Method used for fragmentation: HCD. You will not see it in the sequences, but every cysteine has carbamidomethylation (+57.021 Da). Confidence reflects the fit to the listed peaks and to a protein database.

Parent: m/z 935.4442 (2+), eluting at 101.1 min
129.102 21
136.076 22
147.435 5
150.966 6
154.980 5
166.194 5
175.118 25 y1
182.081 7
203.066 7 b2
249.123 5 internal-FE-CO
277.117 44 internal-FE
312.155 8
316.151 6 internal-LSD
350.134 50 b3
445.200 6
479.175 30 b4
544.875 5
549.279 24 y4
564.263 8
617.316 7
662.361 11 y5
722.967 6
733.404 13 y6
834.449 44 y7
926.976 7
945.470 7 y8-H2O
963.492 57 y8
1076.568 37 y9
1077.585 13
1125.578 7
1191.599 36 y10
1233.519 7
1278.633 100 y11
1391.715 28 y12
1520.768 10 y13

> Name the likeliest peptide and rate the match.
SDFELSDLETALCTIR [99%]

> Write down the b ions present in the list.
b2, b3 and b4.